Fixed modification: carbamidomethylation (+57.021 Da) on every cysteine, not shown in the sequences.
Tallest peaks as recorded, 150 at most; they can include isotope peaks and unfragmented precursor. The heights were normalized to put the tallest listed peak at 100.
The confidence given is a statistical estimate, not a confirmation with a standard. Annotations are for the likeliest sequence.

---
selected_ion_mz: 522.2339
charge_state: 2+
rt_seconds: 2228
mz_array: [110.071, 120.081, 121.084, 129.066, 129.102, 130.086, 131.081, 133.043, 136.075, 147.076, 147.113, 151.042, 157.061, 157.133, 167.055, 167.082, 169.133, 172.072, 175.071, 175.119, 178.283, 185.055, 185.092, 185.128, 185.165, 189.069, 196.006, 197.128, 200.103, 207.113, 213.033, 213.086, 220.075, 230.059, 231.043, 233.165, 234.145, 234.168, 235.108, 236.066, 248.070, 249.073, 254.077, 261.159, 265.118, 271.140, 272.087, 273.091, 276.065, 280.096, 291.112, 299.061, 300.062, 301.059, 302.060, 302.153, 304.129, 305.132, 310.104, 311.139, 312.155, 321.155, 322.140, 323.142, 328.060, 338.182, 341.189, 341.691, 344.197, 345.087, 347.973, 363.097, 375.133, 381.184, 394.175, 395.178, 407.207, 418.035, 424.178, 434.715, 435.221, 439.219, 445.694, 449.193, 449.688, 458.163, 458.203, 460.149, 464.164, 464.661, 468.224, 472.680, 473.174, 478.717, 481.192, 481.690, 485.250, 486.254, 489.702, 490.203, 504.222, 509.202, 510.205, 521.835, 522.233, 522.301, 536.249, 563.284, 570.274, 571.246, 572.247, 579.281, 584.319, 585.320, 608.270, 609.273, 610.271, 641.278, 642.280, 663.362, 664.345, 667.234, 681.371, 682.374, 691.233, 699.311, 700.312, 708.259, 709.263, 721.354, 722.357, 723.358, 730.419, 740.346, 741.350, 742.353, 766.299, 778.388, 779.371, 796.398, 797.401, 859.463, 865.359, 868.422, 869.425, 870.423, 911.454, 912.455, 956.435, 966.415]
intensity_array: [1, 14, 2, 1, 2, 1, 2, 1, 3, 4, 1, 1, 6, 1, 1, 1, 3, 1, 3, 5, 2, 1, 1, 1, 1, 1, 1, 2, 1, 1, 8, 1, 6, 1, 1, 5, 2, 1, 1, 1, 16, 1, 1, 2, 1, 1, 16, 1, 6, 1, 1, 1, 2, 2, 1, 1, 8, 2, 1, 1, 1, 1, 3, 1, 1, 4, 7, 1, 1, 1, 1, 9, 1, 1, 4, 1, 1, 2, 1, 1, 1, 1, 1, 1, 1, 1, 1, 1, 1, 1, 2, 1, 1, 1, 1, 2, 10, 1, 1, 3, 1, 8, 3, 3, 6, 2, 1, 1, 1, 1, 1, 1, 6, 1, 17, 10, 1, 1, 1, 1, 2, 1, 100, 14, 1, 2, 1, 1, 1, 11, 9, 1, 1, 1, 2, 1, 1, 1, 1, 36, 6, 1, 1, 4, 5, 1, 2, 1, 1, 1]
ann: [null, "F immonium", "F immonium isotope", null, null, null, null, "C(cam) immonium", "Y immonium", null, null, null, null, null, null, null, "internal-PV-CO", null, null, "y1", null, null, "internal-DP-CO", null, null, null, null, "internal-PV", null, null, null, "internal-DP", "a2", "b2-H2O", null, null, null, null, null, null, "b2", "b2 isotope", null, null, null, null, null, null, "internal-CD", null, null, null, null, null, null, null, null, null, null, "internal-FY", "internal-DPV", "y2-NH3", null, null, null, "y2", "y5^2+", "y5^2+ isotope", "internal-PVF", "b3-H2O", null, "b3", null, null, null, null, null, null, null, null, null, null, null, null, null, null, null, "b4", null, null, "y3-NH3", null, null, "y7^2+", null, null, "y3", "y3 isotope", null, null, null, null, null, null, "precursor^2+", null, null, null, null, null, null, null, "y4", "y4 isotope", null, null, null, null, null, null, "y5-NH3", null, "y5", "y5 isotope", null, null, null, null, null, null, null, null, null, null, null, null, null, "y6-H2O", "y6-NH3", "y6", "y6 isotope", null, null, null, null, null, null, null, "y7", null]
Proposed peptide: SCDPVFYR, 0.99
Mods: only the fixed ones | Elemental formula: C46H66N12O14S | Theoretical neutral mass: 1042.4542 Da | Share of listed intensity explained: 55% | Bonds covered: 7 of 7 | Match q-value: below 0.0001 | Taxon: Homo sapiens | Precursor neutral mass: 1042.453 Da | Order taken from the database: none

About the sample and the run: Material from Homo sapiens was analysed. Experimental condition: strain: U2OS; material: cells; genotype: overexpression of TMEM55B-GFP; extract: GFP immunoprecipitation, gel bands. Protein digestion was performed with trypsin. Note that the data were acquired on Orbitrap Fusion Lumos with HCD fragmentation.